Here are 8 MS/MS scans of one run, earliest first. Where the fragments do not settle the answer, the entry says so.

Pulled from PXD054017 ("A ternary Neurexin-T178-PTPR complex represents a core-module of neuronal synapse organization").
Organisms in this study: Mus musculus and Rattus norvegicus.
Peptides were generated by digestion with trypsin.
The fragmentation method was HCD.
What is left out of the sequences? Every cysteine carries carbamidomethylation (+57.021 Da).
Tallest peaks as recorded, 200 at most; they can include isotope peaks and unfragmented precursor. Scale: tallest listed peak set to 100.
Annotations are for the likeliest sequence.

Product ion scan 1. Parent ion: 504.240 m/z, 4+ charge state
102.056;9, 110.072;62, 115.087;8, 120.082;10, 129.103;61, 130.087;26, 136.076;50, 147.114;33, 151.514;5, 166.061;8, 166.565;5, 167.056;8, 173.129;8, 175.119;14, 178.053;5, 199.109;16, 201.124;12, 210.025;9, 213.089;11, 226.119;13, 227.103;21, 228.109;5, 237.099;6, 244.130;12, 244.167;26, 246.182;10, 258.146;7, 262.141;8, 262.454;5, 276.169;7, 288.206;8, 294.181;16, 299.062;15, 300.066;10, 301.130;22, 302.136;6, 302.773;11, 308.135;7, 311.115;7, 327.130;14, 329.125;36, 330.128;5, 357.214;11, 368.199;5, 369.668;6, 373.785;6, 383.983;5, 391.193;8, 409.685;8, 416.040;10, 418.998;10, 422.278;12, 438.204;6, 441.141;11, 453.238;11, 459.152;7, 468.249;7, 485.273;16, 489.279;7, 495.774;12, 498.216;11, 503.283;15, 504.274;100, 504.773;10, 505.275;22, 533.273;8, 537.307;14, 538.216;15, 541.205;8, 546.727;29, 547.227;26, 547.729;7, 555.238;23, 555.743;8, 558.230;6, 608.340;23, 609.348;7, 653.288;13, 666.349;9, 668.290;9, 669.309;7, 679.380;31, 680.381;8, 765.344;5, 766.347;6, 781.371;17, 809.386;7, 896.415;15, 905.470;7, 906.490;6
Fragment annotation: 110.072 immonium H | 129.103 y1-H2O | 136.076 immonium Y | 329.125 b2 | 147.114 y1 | 679.380 y6 | 546.727 b9-NH3^2+ | 547.227 b9-NH3^2+ isotope | 130.087 y1-NH3 | 608.340 y5 | 555.238 b9^2+ | 301.130 a2 | 227.103 PE internal | 294.181 y2 | 199.109 PE-CO internal | 537.307 y4 | 327.130 NPD internal | 244.130 DK internal | 422.278 y3 | 498.216 b8^2+ | 213.089 PD internal | 453.238 y8^2+ | 120.082 immonium F | 102.056 immonium E | 668.290 b11^2+ | 555.743 b9^2+ isotope | 541.205 b4 | 680.381 y6 isotope | 311.115 b2-H2O | 905.470 y8 | 547.729 b9-NH3^2+ 2nd isotope | 609.348 y5 isotope | 669.309 b5 | 302.136 a2 isotope | 330.128 b2 isotope | 765.344 b6-H2O | 228.109 PE internal isotope
Possible identities: {"(+27.99)-YHPDKNPDNPEAADKFK": "85%", "anything else": "15%"}
Monoisotopic mass: 2012.9228 Da
Bonds covered: 11 of 16
Taxon: Mus musculus
Precursor neutral mass: 2012.931 Da

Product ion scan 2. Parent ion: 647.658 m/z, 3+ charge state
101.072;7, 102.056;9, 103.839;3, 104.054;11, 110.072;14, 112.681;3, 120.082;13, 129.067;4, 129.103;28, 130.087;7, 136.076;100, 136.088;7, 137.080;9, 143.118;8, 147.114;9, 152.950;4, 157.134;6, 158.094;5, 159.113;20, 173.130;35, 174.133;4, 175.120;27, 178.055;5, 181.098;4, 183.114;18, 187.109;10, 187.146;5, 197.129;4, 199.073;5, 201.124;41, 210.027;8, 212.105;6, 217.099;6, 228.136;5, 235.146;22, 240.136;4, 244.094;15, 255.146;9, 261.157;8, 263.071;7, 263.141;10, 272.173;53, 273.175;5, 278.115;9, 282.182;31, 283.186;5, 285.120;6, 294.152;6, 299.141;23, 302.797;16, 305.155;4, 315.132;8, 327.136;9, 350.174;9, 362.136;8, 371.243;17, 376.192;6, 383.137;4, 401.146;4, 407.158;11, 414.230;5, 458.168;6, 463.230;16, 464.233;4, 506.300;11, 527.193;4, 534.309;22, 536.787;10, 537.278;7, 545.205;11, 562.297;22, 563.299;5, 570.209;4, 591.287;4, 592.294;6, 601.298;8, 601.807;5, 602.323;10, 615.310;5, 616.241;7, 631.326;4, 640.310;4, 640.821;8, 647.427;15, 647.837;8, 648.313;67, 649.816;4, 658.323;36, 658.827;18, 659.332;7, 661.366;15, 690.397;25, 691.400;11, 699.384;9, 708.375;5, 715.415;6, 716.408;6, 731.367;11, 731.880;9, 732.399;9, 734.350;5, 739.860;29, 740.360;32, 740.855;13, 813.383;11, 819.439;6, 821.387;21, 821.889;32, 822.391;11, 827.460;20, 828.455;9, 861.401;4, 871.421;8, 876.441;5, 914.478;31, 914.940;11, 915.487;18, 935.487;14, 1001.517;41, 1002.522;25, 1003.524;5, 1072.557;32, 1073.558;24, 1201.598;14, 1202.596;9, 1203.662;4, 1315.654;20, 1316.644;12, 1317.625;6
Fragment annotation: 136.076 immonium Y | 272.173 y2 | 1001.517 y8 | 201.124 b2 | 658.323 y11^2+ | 173.130 a2 | 1072.557 y9 | 821.889 y13^2+ isotope | 740.360 b6 | 914.478 y7 | 282.182 b3-H2O | 739.860 y12^2+ | 175.120 y1 | 1002.522 y8 isotope | 690.397 y5 | 1073.558 y9 isotope | 299.141 YY-CO internal | 235.146 VY-CO internal | 534.309 y4 | 821.387 y13^2+ | 1315.654 y11 | 159.113 SV-CO internal | 827.460 y6 | 915.487 y7 isotope | 658.827 y11^2+ isotope | 183.114 b2-H2O | 371.243 y3 | 244.094 NE internal | 110.072 immonium H | 1201.598 y10 | 691.400 y5 isotope | 407.158 YNE internal | 822.391 y13^2+ 2nd isotope | 263.141 VY internal | 536.787 y9^2+ | 187.109 SV internal | 137.080 immonium Y isotope | 255.146 y2-NH3 | 350.174 SVY internal | 327.136 YY internal | 1202.596 y10 isotope | 102.056 immonium E | 278.115 YN internal | 315.132 NEA internal | 601.298 y10^2+ | 659.332 y11^2+ 2nd isotope | 592.294 y10-H2O^2+ | 158.094 y1-NH3 | 1003.524 y8 2nd isotope | 414.230 y6^2+ | 283.186 b3-H2O isotope | 273.175 y2 isotope | 649.816 y11-NH3^2+ | 197.129 VP internal | 174.133 a2 isotope
Possible identities: {"ISVYYNEASSHK(+27.99)YVPR": "90%"}
Monoisotopic mass: 1939.9428 Da
Bonds covered: 14 of 15
Taxon: Mus musculus
Precursor neutral mass: 1939.952 Da

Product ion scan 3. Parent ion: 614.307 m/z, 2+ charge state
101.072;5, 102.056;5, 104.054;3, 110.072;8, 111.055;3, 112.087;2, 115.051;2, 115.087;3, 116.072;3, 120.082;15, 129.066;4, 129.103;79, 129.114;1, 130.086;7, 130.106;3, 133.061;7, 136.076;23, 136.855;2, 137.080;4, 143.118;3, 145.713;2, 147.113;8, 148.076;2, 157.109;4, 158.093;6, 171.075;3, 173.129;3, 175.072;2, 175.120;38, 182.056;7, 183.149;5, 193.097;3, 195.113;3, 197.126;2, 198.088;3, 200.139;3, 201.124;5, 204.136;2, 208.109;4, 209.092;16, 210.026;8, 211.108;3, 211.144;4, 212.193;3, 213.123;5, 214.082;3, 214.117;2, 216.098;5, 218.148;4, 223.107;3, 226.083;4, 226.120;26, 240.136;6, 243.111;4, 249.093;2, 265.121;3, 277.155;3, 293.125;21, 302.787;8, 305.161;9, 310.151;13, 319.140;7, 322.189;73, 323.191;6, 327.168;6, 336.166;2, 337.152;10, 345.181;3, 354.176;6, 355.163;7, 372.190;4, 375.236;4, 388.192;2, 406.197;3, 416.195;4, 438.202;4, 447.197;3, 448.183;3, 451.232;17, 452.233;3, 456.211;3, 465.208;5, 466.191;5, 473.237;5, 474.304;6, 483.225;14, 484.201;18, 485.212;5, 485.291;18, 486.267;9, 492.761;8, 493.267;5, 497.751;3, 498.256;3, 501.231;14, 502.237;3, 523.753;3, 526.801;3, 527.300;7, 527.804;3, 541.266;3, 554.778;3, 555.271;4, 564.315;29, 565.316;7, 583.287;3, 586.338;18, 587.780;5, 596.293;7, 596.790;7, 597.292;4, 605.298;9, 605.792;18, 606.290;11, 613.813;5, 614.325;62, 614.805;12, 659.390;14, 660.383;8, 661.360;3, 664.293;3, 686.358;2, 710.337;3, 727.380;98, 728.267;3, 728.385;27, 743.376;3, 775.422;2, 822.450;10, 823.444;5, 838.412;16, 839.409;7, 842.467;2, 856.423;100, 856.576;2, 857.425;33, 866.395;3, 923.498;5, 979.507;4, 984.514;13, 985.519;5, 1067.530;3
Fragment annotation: nothing assigned
Possible identities: no confident match
Precursor neutral mass: 1226.599 Da

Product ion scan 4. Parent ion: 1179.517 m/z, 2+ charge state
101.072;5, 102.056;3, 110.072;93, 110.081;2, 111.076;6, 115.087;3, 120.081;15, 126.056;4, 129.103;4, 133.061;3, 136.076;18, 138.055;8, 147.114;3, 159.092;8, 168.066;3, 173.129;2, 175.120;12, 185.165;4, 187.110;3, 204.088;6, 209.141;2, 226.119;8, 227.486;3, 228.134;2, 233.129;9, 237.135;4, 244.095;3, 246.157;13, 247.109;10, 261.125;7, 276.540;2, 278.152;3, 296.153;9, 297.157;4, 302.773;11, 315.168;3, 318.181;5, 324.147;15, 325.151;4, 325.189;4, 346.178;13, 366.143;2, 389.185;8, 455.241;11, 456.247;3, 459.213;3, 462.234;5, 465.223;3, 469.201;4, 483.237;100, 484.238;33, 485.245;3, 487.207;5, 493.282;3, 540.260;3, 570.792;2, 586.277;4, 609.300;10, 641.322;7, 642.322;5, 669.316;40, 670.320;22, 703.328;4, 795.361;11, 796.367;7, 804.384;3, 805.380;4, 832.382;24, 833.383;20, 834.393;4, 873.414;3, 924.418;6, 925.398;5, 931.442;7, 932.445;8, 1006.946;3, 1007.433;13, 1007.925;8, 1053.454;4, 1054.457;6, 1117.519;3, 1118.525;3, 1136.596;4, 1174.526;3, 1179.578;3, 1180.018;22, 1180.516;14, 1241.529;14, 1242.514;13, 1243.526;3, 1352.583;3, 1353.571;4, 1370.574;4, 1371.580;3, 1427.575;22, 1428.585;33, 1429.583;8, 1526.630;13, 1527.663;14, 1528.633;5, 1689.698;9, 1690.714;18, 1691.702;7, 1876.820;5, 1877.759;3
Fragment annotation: 483.237 b4 | 110.072 immonium H | 669.316 b5 | 1428.585 y13 isotope | 484.238 b4 isotope | 832.382 b6 | 670.320 b5 isotope | 1427.575 y13 | 833.383 b6 isotope | 136.076 immonium Y | 1690.714 y15 isotope | 120.081 immonium F | 324.147 HW internal | 1241.529 y11 | 1526.630 y14 | 346.178 b3 | 246.157 y2 | 175.120 y1 | 795.361 y7 | 455.241 a4 | 609.300 y5 | 247.109 b2 | 1689.698 y15 | 296.153 HW-CO internal | 1429.583 y13 2nd isotope | 932.445 b7 isotope | 159.092 immonium W | 796.367 y7 isotope | 931.442 b7 | 641.322 a5 | 924.418 y8 | 111.076 immonium H isotope | 487.207 HWY internal | 462.234 y4 | 318.181 a3 | 642.322 a5 isotope | 237.135 VH internal | 586.277 VHWY internal | 834.393 b6 2nd isotope | 1370.574 y12 | 325.151 HW internal isotope | 297.157 HW-CO internal isotope | 1053.454 y9 | 1371.580 y12 isotope | 1117.519 b9 | 1006.946 y17^2+ | 456.247 a4 isotope | 465.223 b4-H2O | 804.384 a6 | 1118.525 b9 isotope | 102.056 immonium E | 1174.526 b10 | 485.245 b4 2nd isotope | 244.095 GEG internal | 209.141 VH-CO internal
Possible identities: {"(+27.99)-AFVHWYVGEGMEEGEFSEAR": "85%", "anything else": "15%"}
Monoisotopic mass: 2357.0059 Da
Bonds covered: 16 of 19
Precursor neutral mass: 2357.019 Da

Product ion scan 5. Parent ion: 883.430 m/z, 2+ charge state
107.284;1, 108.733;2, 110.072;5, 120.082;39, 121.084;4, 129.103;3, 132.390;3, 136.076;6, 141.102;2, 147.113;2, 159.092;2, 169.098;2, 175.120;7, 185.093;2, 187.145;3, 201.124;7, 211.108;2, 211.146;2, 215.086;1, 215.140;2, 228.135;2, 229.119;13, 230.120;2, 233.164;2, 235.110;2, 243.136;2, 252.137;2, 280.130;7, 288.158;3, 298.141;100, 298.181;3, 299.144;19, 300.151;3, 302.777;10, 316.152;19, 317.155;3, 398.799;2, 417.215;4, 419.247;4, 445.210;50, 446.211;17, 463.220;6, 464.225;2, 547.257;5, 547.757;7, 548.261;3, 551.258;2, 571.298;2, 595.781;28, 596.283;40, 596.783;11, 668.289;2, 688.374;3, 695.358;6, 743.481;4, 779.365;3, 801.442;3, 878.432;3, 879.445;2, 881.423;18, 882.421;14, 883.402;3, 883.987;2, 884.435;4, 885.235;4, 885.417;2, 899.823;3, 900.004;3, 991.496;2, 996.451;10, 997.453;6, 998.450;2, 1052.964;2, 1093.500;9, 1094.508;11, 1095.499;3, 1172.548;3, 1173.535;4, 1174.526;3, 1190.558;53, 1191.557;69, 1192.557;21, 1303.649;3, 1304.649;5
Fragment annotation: 298.141 b3-H2O | 1191.557 y10 isotope | 1190.558 y10 | 445.210 b4-H2O | 596.283 y10^2+ isotope | 120.082 immonium F | 595.781 y10^2+ | 1192.557 y10 2nd isotope | 316.152 b3 | 299.144 b3-H2O isotope | 881.423 y7 | 446.211 b4-H2O isotope | 882.421 y7 isotope | 229.119 b2 | 1094.508 y9 isotope | 596.783 y10^2+ 2nd isotope | 996.451 y8 | 1093.500 y9 | 175.120 y1 | 201.124 a2 | 463.220 b4 | 997.453 y8 isotope | 695.358 y5 | 547.257 y9^2+ | 1304.649 y11 isotope | 1173.535 y10-NH3 | 419.247 y3 | 121.084 immonium F isotope | 317.155 b3 isotope | 1172.548 y10-H2O | 288.158 a3 | 1303.649 y11 | 998.450 y8 2nd isotope | 215.140 EL-CO internal | 211.146 IP internal | 211.108 b2-H2O | 464.225 b4 isotope | 243.136 EL internal | 235.110 SF internal
Possible identities: {"(+27.99)-SISFIPPDGEFELMR": "85%", "anything else": "15%"}
Monoisotopic mass: 1764.8393 Da
Bonds covered: 10 of 14
Precursor neutral mass: 1764.845 Da

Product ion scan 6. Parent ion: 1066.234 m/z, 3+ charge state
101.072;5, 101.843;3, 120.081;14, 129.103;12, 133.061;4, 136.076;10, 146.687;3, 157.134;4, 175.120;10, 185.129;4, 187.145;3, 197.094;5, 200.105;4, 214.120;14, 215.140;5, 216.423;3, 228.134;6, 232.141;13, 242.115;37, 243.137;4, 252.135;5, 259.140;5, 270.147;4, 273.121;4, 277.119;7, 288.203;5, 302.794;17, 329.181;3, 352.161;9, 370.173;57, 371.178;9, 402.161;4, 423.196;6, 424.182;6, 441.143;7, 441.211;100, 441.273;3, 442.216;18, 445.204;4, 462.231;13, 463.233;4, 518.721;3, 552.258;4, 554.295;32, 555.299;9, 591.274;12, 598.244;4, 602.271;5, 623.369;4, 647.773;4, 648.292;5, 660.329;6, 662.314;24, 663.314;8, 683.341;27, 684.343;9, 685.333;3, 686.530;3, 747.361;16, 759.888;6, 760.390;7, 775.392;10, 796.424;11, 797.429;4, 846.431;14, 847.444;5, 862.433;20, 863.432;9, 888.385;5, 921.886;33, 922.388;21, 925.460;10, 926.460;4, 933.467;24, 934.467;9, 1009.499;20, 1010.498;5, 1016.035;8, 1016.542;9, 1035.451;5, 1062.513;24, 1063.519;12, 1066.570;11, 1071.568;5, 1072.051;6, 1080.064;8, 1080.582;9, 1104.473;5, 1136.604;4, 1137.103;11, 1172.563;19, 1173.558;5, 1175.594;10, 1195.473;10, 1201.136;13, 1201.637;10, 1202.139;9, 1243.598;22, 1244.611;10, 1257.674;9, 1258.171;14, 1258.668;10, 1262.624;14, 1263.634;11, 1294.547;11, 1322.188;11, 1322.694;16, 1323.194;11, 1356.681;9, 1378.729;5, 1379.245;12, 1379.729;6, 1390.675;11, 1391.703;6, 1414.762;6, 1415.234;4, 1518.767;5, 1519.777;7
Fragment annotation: 441.211 b4 | 370.173 b3 | 242.115 b2 | 554.295 b5 | 683.341 b6 | 662.314 y6 | 933.467 y9 | 1062.513 y10 | 862.433 y8 | 442.216 b4 isotope | 1322.694 y24^2+ isotope | 214.120 a2 | 1258.171 y23^2+ isotope | 1262.624 y12 | 232.141 y2 | 1201.136 y22^2+ | 462.231 y4 | 591.274 y5 | 1063.519 y10 isotope | 1263.634 y12 isotope | 1322.188 y24^2+ | 796.424 b7 | 1323.194 y24^2+ 2nd isotope | 1390.675 y13 | 1137.103 y21^2+ isotope | 1201.637 y22^2+ isotope | 1258.668 y23^2+ 2nd isotope | 775.392 y7 | 1175.594 y11 | 175.120 y1 | 925.460 b8 | 934.467 y9 isotope | 1016.542 y19^2+ isotope | 555.299 b5 isotope | 1257.674 y23^2+ | 684.343 b6 isotope | 371.178 b3 isotope | 352.161 b3-H2O | 1202.139 y22^2+ 2nd isotope | 863.432 y8 isotope | 1080.064 y20^2+ | 663.314 y6 isotope | 1016.035 y19^2+ | 1519.777 y14 isotope | 760.390 y14^2+ isotope | 228.134 VQ internal | 759.888 y14^2+ | 423.196 b4-H2O | 424.182 b4-NH3 | 1378.729 y25^2+ | 1518.767 y14 | 1071.568 y20-NH3^2+ | 101.072 immonium Q | 1136.604 y21^2+ | 926.460 b8 isotope | 200.105 QA internal | 797.429 b7 isotope | 185.129 AL internal | 463.233 y4 isotope | 445.204 y4-NH3 | 157.134 AL-CO internal | 329.181 LQS internal
Possible identities: {"(+27.99)-NVQALEIELQSQLALKQSLEASLAETEGR": "90%"}
Monoisotopic mass: 3195.6623 Da
Bonds covered: 22 of 28
Taxon: Homo sapiens
Precursor neutral mass: 3195.680 Da

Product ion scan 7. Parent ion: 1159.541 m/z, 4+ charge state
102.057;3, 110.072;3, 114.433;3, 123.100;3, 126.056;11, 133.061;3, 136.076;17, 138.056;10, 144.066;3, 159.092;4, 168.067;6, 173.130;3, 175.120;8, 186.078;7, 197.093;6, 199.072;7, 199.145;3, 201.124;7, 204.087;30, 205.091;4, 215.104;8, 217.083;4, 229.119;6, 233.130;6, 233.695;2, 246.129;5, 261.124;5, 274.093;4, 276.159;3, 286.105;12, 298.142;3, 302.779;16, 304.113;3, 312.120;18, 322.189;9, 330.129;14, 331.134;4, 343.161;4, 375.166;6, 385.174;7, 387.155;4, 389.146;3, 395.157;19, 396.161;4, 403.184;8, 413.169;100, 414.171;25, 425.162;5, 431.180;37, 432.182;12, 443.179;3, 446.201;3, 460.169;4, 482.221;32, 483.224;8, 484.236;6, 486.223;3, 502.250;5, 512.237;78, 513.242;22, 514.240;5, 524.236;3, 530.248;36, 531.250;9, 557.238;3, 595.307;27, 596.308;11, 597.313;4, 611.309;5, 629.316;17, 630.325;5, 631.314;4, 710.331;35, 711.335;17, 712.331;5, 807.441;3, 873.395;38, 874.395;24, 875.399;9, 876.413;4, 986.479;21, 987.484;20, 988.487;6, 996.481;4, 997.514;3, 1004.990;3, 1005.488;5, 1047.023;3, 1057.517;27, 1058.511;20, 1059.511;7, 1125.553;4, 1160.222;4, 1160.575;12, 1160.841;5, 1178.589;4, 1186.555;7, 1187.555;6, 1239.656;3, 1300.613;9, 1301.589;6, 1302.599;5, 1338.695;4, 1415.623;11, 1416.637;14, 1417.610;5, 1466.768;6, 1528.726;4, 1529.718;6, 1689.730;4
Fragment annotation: 413.169 b4-H2O | 512.237 b5-H2O | 873.395 y6 | 431.180 b4 | 530.248 b5 | 710.331 y5 | 482.221 y3 | 1057.517 y8 | 595.307 y4 | 414.171 b4-H2O isotope | 874.395 y6 isotope | 513.242 b5-H2O isotope | 986.479 y7 | 1058.511 y8 isotope | 987.484 y7 isotope | 312.120 b3-H2O | 136.076 immonium Y | 629.316 b6 | 711.335 y5 isotope | 1416.637 y11 isotope | 330.129 b3 | 432.182 b4 isotope | 286.105 SDT-H2O internal | 596.308 y4 isotope | 1415.623 y11 | 531.250 b5 isotope | 875.399 y6 2nd isotope | 1300.613 y10 | 322.189 y2 | 215.104 b2 | 175.120 y1 | 403.184 a4 | 483.224 y3 isotope | 201.124 TV internal | 1059.511 y8 2nd isotope | 199.072 DT-H2O internal | 1186.555 y9 | 197.093 b2-H2O | 229.119 VE internal | 1529.718 y12 isotope | 233.130 PY-CO internal | 375.166 PYN internal | 1187.555 y9 isotope | 988.487 y7 2nd isotope | 630.325 b6 isotope | 611.309 b6-H2O | 502.250 a5 | 514.240 b5-H2O 2nd isotope | 261.124 PY internal | 331.134 b3 isotope | 217.083 DT internal | 1528.726 y12 | 597.313 y4 2nd isotope | 460.169 ENTD internal | 343.161 VEN internal | 110.072 immonium H | 173.130 TV-CO internal | 199.145 VV internal | 102.057 immonium E | 304.113 SDT internal
Possible identities: {"(+27.99)-VSDTVVEPYNATLSIHQLVENTDETYCIDNEALYDICFR": "40%", "anything else": "60%"}
Precursor neutral mass: 4634.135 Da

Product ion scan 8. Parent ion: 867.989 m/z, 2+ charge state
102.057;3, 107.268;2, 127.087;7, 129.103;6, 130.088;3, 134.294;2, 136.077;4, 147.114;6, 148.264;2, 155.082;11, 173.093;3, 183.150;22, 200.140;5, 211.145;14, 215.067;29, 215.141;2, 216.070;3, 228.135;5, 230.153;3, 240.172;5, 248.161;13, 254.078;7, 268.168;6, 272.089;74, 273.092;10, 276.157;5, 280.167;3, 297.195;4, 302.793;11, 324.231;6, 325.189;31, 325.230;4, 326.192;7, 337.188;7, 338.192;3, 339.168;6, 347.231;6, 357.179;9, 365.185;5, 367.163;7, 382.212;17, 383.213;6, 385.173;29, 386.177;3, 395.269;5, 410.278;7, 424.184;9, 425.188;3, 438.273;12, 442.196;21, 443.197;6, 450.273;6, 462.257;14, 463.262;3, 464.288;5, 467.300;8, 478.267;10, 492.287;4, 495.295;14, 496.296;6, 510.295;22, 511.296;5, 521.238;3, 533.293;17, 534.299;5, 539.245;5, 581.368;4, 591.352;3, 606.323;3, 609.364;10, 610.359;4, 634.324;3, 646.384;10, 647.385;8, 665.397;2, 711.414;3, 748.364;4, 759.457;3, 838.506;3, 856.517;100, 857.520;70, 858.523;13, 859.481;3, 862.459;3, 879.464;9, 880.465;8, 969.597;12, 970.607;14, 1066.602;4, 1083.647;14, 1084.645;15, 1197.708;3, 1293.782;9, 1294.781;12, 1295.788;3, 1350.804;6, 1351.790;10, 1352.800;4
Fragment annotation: 856.517 y8 | 272.089 b3 | 857.520 y8 isotope | 325.189 PLN internal | 215.067 b2 | 385.173 b4 | 510.295 PLLAD internal | 183.150 PL-CO internal | 442.196 b5 | 533.293 y5 | 382.212 GPLN internal | 1084.645 y10 isotope | 1083.647 y10 | 462.257 y4 | 970.607 y9 isotope | 211.145 PL internal | 248.161 y2 | 858.523 y8 2nd isotope | 969.597 y9 | 438.273 PLNI internal | 1294.781 y12 isotope | 155.082 GP internal | 273.092 b3 isotope | 646.384 y6 | 609.364 PLLADV internal | 357.179 a4 | 879.464 b9 | 1293.782 y12 | 424.184 b5-H2O | 647.385 y6 isotope | 880.465 b9 isotope | 326.192 PLN internal isotope | 367.163 b4-H2O | 254.078 b3-H2O | 127.087 GP-CO internal | 324.231 IPL internal | 347.231 y3 | 1350.804 y13 | 383.213 GPLN internal isotope | 129.103 y1-H2O | 443.197 b5 isotope | 268.168 LGP internal | 147.114 y1 | 534.299 y5 isotope | 228.135 LN internal | 511.296 PLLAD internal isotope | 539.245 b6 | 200.140 LN-CO internal | 395.269 PLLA internal | 748.364 b8-H2O | 634.324 b7-H2O | 386.177 b4 isotope | 859.481 p-NH3^2+ | 759.457 y7 | 838.506 y8-H2O | 425.188 b5-H2O isotope | 1295.788 y12 2nd isotope | 463.262 y4 isotope | 130.088 y1-NH3 | 521.238 b6-H2O | 230.153 y2-H2O | 216.070 b2 isotope | 102.057 immonium E
Possible identities: {"(+27.99)-EGGLGPLNIPLLADVTK": "90%"}
Monoisotopic mass: 1733.9564 Da
Bonds covered: 15 of 16
Precursor neutral mass: 1733.963 Da